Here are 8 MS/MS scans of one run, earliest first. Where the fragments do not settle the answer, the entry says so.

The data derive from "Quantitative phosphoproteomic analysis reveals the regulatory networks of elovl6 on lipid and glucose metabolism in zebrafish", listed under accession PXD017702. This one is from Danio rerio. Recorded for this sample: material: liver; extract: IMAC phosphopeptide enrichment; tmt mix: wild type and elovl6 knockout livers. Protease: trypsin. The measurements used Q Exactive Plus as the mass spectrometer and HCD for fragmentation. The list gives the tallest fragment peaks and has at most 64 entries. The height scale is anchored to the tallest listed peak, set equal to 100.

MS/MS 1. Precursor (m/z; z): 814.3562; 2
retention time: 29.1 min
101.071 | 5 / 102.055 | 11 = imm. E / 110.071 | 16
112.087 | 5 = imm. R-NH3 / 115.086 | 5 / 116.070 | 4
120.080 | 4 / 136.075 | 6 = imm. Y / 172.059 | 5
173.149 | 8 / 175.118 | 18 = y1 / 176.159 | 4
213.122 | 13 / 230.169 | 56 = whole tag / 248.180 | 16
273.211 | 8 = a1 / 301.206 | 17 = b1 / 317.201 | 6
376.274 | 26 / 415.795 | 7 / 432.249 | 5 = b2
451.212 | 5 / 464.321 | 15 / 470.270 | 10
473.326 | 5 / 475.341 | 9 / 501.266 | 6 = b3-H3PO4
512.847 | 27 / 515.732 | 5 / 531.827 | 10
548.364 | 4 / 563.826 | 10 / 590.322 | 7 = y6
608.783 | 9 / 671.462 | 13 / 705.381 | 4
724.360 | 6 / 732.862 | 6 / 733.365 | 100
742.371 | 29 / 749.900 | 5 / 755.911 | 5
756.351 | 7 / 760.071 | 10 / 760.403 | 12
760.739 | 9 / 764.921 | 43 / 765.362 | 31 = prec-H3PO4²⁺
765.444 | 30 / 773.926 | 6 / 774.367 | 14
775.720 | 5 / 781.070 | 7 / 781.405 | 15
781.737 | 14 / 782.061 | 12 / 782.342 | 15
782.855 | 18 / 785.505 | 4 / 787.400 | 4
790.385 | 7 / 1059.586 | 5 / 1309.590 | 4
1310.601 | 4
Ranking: {"[+229.1629]-AMS[+79.9663]M[+15.9949]YETGSGLR": "80%", "[+229.1629]-AMSM[+15.9949]Y[+79.9663]ETGSGLR": "5%", "something unlisted": "15%"}
These differ only in where the modification sits.

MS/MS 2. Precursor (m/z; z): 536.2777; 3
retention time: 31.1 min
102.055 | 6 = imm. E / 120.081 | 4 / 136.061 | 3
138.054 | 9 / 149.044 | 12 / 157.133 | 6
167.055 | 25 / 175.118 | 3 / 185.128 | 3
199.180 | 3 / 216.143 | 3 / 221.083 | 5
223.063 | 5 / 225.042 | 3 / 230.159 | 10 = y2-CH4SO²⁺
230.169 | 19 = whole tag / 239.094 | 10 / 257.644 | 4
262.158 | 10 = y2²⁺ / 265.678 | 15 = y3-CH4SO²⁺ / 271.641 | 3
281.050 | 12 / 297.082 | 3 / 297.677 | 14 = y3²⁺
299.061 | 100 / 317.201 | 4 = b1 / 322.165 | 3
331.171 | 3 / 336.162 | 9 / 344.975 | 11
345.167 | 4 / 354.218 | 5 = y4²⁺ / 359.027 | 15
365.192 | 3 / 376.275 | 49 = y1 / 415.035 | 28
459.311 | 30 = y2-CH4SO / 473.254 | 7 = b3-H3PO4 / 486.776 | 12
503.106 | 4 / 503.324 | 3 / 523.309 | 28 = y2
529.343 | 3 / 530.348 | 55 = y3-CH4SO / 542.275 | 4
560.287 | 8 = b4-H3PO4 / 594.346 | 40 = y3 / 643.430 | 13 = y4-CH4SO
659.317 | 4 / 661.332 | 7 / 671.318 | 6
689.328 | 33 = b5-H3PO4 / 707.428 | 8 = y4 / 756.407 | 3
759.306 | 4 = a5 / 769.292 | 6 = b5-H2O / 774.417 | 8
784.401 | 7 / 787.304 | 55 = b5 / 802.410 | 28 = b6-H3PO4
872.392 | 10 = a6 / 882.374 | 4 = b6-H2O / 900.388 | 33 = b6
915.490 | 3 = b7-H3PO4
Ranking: {"[+229.1629]-SSS[+79.9663]SELLAM[+15.9949]K[+229.1629]": "45%", "[+229.1629]-SS[+79.9663]SSELLAM[+15.9949]K[+229.1629]": "45%", "[+229.1629]-SSSS[+79.9663]ELLAM[+15.9949]K[+229.1629]": "5%"}
These differ only in where the modification sits.

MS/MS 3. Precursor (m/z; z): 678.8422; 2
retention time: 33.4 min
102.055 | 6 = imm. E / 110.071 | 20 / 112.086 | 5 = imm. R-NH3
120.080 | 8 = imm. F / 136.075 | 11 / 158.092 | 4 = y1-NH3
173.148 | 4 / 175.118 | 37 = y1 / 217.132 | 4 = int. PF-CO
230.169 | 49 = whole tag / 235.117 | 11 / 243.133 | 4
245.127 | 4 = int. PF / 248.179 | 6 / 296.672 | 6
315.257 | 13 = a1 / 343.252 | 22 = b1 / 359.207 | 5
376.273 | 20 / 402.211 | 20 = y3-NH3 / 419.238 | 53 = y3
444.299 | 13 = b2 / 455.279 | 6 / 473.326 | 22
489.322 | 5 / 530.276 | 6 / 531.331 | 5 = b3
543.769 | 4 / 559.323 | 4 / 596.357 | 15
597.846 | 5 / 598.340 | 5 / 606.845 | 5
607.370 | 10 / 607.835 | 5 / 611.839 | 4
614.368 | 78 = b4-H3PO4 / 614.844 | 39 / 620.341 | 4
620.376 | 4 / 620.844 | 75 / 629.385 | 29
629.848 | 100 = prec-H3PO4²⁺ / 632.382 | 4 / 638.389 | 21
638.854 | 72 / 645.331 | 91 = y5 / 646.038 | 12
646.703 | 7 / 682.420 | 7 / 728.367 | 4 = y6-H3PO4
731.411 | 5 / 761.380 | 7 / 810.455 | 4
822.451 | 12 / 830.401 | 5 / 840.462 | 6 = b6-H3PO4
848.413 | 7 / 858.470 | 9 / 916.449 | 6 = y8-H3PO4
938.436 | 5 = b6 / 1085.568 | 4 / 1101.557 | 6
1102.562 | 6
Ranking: {"[+229.1629]-ITST[+79.9663]PEPFR": "98%"}

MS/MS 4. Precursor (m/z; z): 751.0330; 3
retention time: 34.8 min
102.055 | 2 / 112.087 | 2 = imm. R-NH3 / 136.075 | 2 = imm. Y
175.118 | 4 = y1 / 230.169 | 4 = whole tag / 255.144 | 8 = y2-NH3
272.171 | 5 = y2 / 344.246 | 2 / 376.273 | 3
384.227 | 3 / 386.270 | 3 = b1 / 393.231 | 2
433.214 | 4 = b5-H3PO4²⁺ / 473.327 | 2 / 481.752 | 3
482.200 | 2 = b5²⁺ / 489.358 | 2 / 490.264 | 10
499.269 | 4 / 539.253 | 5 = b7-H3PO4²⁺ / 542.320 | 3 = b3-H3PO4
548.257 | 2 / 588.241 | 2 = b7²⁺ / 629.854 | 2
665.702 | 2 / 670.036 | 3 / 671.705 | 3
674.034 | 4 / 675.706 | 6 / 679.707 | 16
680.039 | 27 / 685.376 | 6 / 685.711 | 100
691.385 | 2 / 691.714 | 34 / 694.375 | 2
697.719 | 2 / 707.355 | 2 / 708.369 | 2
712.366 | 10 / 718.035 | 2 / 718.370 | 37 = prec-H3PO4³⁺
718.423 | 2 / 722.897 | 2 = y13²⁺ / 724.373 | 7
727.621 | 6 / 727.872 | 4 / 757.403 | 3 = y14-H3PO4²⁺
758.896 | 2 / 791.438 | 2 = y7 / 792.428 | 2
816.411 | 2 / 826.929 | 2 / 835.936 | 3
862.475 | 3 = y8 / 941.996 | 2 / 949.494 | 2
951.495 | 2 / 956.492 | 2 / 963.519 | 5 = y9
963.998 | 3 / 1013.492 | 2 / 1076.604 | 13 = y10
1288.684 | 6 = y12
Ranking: {"[+229.1629]-RS[+79.9663]SS[+79.9663]RPDLTAVGYSLPR": "45%", "[+229.1629]-RSS[+79.9663]S[+79.9663]RPDLTAVGYSLPR": "45%", "[+229.1629]-RS[+79.9663]S[+79.9663]SRPDLTAVGYSLPR": "5%"}
These differ only in where the modification sits.

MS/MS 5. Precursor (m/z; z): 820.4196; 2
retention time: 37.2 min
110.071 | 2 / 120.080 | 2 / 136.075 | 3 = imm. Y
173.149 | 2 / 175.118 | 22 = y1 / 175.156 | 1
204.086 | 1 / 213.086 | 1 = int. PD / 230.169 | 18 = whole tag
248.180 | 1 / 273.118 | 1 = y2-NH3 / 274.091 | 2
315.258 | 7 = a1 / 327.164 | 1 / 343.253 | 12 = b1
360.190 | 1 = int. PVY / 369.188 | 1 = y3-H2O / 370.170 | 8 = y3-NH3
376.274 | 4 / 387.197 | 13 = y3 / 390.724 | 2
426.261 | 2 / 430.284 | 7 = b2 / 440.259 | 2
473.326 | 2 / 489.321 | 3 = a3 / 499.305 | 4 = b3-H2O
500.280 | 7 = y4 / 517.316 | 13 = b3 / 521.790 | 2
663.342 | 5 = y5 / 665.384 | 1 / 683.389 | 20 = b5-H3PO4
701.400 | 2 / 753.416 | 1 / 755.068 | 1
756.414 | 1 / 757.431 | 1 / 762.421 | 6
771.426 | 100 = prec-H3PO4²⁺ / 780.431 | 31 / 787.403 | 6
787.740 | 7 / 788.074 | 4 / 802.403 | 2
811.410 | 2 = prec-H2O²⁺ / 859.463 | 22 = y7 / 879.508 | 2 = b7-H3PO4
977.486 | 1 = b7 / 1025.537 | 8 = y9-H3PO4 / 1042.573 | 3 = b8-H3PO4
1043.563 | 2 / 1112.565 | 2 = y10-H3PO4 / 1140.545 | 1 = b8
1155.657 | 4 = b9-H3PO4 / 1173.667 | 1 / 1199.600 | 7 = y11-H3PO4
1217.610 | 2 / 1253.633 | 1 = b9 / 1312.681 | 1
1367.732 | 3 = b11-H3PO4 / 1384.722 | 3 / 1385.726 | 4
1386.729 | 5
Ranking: {"[+229.1629]-ISSPS[+79.9663]PVYIPDR": "98%"}

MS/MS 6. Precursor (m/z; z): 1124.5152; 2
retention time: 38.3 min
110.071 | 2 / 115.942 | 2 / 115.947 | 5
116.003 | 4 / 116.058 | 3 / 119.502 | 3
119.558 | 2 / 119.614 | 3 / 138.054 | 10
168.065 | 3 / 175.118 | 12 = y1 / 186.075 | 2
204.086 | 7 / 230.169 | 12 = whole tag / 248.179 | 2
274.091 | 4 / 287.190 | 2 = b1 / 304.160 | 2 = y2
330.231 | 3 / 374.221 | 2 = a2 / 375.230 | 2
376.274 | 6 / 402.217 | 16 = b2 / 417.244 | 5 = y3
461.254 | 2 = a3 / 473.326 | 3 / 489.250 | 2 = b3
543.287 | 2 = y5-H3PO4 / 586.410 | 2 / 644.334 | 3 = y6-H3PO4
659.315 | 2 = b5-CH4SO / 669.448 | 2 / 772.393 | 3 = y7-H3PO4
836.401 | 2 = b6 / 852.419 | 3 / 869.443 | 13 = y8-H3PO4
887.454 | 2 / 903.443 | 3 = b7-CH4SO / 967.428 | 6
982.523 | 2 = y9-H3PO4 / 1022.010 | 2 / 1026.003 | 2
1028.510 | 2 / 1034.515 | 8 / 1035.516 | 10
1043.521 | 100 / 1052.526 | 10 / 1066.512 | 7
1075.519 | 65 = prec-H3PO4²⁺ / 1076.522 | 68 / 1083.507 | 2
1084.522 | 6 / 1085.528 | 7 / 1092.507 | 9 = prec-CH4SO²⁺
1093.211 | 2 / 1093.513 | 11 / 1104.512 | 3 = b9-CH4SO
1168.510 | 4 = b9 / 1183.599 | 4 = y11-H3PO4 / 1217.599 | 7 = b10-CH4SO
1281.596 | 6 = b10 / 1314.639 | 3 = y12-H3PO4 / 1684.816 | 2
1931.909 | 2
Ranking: {"[+229.1629]-GDSM[+15.9949]SIMSNLPQTGS[+79.9663]LER": "90%", "[+229.1629]-GDSM[+15.9949]SIMSNLPQT[+79.9663]GSLER": "10%"}
These differ only in where the modification sits.

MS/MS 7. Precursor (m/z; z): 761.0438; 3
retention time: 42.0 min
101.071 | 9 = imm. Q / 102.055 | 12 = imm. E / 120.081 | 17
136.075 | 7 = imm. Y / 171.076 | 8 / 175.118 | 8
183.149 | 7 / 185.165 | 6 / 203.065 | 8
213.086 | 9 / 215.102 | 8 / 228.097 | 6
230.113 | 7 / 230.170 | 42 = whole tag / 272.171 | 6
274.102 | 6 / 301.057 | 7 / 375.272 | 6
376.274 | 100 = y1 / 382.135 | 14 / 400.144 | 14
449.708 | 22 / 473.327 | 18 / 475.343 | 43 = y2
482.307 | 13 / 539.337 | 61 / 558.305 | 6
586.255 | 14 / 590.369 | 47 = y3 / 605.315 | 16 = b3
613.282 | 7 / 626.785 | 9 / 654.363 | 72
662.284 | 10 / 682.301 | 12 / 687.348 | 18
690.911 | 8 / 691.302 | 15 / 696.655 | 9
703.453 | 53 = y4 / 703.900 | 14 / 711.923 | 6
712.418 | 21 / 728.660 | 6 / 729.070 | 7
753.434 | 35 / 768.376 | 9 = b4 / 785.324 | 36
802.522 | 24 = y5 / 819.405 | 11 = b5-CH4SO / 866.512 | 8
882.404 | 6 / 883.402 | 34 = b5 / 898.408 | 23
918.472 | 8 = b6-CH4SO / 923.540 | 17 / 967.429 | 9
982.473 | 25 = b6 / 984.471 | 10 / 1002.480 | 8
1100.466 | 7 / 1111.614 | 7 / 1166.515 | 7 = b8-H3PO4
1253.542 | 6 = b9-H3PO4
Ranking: {"[+229.1629]-M[+15.9949]EVYDVDS[+79.9663]SQVLDVK[+229.1629]": "65%", "[+229.1629]-M[+15.9949]EVYDVDSS[+79.9663]QVLDVK[+229.1629]": "30%"}
These differ only in where the modification sits.

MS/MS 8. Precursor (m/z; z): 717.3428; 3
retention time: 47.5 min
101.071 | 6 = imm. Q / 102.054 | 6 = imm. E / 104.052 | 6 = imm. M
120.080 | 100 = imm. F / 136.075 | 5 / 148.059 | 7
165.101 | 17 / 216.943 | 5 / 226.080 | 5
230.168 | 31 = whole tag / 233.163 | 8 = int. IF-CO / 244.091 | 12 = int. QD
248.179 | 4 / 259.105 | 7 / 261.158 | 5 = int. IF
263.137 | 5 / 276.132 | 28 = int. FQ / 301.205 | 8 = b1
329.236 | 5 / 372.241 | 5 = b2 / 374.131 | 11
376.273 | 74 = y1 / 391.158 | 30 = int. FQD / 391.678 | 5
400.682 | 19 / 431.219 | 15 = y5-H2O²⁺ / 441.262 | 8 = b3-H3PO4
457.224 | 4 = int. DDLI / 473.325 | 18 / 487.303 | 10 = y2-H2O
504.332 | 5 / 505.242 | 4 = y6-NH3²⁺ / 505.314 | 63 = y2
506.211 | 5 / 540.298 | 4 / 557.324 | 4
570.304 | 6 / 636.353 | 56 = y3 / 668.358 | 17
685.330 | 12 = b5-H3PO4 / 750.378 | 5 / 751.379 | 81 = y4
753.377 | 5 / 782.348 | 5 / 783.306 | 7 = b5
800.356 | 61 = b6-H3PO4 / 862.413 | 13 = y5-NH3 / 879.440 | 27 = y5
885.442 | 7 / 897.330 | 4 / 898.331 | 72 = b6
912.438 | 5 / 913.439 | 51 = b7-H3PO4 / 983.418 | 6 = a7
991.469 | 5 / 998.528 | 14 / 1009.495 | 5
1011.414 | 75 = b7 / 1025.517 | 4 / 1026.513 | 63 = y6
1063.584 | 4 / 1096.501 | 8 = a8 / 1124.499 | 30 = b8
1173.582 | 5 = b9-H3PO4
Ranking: {"[+229.1629]-AAS[+79.9663]EDDLIFQDMEK[+229.1629]": "99%"}